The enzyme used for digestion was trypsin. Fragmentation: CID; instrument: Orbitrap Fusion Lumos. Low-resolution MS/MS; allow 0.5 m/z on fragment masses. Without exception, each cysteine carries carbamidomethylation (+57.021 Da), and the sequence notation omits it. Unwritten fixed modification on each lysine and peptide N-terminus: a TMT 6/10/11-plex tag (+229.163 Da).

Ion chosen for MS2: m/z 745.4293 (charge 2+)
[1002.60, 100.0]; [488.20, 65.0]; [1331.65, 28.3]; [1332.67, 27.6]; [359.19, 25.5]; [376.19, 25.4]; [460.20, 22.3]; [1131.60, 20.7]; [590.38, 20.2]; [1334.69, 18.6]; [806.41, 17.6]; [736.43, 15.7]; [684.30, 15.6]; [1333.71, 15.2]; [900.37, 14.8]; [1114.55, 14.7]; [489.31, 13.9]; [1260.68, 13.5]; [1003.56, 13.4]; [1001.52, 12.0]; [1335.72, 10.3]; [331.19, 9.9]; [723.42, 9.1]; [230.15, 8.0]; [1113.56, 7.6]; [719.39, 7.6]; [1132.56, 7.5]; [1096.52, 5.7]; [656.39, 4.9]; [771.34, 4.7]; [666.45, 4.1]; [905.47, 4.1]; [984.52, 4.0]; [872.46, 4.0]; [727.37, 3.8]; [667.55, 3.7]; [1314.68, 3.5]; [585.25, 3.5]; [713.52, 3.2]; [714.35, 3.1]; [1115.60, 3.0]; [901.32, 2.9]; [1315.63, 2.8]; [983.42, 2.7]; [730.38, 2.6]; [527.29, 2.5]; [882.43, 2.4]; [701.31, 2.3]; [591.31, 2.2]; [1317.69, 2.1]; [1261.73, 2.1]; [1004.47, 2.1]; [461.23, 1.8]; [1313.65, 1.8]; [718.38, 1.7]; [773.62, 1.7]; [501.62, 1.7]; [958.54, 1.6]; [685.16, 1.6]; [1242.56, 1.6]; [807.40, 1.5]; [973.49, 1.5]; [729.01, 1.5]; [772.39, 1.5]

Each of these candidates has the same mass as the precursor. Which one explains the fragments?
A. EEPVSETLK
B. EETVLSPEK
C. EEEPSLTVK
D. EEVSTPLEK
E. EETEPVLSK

Answer: A

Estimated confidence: 99%
Matched peaks: 331.19: a1 | 359.19: b1 | 376.19: y1 | 460.20: a2 | 488.20: b2 | 489.31: y2 | 585.25: b3 | 590.38: y3 | 591.31: y3 13C | 656.39: a4 | 666.45: b4-H2O | 684.30: b4 | 685.16: b4 13C | 701.31: y4-H2O | 719.39: y4 | 736.43: parent-H2O^2+ | 771.34: b5 | 772.39: b5 13C | 806.41: y5 | 807.40: y5 13C | 872.46: a6 | 882.43: b6-H2O | 900.37: b6 | 901.32: b6 13C | 905.47: y6 | 983.42: b7-H2O | 984.52: y7-H2O | 1001.52: b7 | 1002.60: y7 | 1003.56: y7 13C | 1096.52: b8-H2O | 1113.56: y8-H2O | 1114.55: b8 | 1115.60: b8 13C | 1131.60: y8 | 1132.56: y8 13C